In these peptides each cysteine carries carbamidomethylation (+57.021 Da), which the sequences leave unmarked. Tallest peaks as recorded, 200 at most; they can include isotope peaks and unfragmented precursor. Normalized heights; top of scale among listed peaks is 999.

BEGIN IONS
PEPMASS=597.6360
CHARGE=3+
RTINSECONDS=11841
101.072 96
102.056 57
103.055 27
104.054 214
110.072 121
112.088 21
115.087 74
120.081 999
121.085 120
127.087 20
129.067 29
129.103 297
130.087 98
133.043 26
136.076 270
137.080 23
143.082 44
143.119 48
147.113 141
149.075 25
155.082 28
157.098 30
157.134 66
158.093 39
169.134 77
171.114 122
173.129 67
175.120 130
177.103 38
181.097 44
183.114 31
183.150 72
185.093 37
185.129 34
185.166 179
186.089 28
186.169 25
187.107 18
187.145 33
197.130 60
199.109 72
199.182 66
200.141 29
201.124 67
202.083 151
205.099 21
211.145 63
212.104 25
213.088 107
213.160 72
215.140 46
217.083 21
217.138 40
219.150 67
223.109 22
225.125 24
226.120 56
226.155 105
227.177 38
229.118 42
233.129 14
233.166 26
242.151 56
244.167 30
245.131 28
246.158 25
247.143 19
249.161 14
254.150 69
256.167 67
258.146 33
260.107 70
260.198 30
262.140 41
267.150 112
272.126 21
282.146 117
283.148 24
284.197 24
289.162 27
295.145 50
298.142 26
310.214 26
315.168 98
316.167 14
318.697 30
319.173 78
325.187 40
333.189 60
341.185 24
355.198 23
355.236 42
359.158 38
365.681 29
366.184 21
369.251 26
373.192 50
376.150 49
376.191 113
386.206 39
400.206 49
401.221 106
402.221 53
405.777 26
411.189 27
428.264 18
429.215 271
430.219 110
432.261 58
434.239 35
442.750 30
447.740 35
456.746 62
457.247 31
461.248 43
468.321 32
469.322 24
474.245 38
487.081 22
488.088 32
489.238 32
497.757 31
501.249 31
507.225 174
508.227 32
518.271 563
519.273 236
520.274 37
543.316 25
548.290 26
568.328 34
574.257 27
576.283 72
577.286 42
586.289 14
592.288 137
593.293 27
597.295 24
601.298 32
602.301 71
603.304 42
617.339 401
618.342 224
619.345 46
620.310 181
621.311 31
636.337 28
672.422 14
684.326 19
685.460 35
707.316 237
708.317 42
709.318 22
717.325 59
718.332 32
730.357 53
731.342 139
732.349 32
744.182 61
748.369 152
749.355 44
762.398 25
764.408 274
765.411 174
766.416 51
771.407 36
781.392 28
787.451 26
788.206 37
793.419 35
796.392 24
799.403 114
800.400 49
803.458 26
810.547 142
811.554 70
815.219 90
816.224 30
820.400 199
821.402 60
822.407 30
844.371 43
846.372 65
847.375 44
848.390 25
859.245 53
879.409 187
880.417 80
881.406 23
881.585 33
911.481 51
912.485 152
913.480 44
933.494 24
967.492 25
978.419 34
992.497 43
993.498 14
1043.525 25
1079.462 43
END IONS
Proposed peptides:
1. PKPTPDYLMQLMNDK (confidence 0.99)
Mods: none; Chemical formula: C79H127N19O24S2; Monoisotopic mass: 1789.8743 Da; Intensity explained: 25%; From protein: KH domain-containing RNA-binding protein QKI (QKI, Q96PU8); Stretches of unproven order: P1-K2, P3-T4, P5-D6, M12-N13
What each peak is: 147.11 [y1 +K], 262.14 [y2 +D], 507.23 [y4 +MN], 620.31 [y5 +L], 748.37 [y6 +Q], 879.41 [y7 +M], 992.50 [y8 +L], 684.33 [y11^2 +PDY], 226.16 [b2 +PK], 636.34 [b6], 799.40 [b7 +Y], 400.21 [b7^2], 912.49 [b8 +L], 456.75 [b8^2], 1043.53 [b9 +M], 129.10 [y1-H2O], 130.09 [y1-NH3], 359.16 [y3-NH3], 602.30 [y5-H2O], 730.36 [y6-H2O], 731.34 [y6-NH3], 365.68 [y6-H2O^2], 781.39 [b7-H2O], 447.74 [b8-H2O^2], 771.41 [a7], 373.19 [int(LMQ)], 376.15 [int(PDY)], 411.19 [int(PTPD)], 489.24 [int(PDYL)], 574.26 [int(PTPDY)], 101.07 [imm Q], 104.05 [imm M], 136.08 [imm Y], 137.08 [imm Y+i], 366.18 [y6-H2O^2+i], 457.25 [b8^2+i], 508.23 [y4+i], 603.30 [y5-H2O+i], 621.31 [y5+i], 732.35 [y6-NH3+i], 800.40 [b7+i], 880.42 [y7+i], 913.48 [b8+i], 993.50 [y8+i]
Another precursor seems to contribute: SNLAPVILQLK, charge 2, m/z 598.38; its peaks: 202.08 [b2], 260.20 [y2], 315.17 [b3], 386.21 [b4], 810.55 [y7], 881.59 [y8]

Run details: The material is from Homo sapiens. The sample: material: cell line; strain: A2780. The peptides result from digestion with trypsin. Note that fragmentation was by HCD.